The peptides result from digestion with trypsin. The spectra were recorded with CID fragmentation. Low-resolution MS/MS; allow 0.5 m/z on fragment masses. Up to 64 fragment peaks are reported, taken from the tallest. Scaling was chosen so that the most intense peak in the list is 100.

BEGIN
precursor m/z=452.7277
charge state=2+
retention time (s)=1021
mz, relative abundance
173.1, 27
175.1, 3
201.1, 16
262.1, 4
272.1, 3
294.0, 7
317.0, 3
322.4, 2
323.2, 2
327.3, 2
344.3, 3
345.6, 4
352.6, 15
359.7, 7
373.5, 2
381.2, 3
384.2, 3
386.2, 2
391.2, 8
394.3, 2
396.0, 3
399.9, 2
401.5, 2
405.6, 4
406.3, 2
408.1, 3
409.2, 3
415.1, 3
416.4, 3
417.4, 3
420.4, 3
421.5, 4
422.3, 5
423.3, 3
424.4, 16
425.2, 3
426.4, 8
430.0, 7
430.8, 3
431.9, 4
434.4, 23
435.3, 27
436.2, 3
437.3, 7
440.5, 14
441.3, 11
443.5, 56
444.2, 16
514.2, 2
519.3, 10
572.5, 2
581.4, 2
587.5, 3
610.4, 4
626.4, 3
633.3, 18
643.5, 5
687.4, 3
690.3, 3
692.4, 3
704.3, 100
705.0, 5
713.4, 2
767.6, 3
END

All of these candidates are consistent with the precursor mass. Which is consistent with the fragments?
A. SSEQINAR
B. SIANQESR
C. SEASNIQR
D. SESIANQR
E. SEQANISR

Best fit: B
How many b and y ions does each candidate match? 3 for A, 14 for B, 4 for C, 4 for D and 7 for E.

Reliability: 99%
Peak labels: y6+ (704.3); parent-H2O++ (443.5); a2+ (173.1); y5+ (633.3); b2+ (201.1); y6++ (352.6); y4+ (519.3); y3+ (391.2); y2+ (262.1); y1+ (175.1); b5+ (514.2); b4+ (386.2); b7-NH3+ (713.4)